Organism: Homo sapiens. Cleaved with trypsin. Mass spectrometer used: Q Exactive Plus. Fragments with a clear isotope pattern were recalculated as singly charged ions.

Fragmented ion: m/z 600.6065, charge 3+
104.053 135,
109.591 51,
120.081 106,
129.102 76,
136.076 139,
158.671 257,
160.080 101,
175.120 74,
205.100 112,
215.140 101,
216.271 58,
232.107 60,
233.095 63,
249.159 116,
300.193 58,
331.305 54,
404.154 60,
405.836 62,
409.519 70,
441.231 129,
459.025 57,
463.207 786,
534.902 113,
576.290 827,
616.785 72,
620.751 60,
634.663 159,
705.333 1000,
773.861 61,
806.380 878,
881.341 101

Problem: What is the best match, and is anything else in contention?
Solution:
* MTNGFSGADLTEIC(cam)QR, secure

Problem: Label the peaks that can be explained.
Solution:
705.333: y5
806.380: y6
576.290: y4
463.207: y3
104.053: immonium M
205.100: a2
120.081: immonium F
215.140: LT internal
881.341: b9
175.120: y1
616.785: y11-NH3^2
233.095: b2
232.107: y3^2
404.154: b4

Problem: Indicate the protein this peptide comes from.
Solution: Transitional endoplasmic reticulum ATPase (VCP, P55072), residues 678 to 693.